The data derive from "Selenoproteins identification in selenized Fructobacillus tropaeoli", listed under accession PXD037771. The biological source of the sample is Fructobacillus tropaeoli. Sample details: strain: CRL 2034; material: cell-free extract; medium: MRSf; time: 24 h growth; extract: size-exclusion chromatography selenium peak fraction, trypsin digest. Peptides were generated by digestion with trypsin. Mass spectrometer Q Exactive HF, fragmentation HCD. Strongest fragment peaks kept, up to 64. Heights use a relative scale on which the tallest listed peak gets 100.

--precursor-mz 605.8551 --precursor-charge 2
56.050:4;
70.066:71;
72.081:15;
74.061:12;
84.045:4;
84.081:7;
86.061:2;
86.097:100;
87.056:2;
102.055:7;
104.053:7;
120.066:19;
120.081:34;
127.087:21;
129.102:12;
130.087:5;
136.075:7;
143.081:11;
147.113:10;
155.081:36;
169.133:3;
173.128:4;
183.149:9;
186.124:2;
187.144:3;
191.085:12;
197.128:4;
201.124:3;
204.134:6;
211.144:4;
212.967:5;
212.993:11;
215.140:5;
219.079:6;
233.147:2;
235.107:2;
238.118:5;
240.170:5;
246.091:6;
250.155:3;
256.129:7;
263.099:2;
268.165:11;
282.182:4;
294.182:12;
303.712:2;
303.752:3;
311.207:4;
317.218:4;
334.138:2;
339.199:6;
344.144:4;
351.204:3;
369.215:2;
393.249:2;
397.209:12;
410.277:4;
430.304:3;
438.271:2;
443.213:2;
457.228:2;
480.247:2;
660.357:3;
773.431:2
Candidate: GPLAVLDDLLGK 0.99
Modifications: none
Formula: C55H95N13O17
Theoretical neutral mass: 1209.6969 Da
Precursor error: -1.0 ppm
Source protein: 33 kDa chaperonin (hslO, A0ABN9YQT4)
Organism: Fructobacillus tropaeoli
Precursor neutral mass: 1209.696 Da
Order not fixed by the main ion series: G1-P2
Annotated peaks: 70.066 -> immonium P | 72.081 -> immonium V | 84.081 -> immonium K-NH3 | 86.097 -> immonium L/I | 127.087 -> a2 | 129.102 -> y1-H2O | 130.087 -> y1-NH3 | 147.113 -> y1 | 155.081 -> b2 | 183.149 -> internal-PL-CO | 186.124 -> y2-H2O | 204.134 -> y2 | 211.144 -> internal-PL | 240.170 -> a3 | 250.155 -> b3-H2O | 268.165 -> b3 | 282.182 -> internal-PLA | 311.207 -> a4 | 317.218 -> y3 | 339.199 -> b4 | 344.144 -> internal-LDD | 410.277 -> a5 | 430.304 -> y4 | 438.271 -> b5 | 443.213 -> internal-VLDD | 457.228 -> internal-LDDL | 660.357 -> y6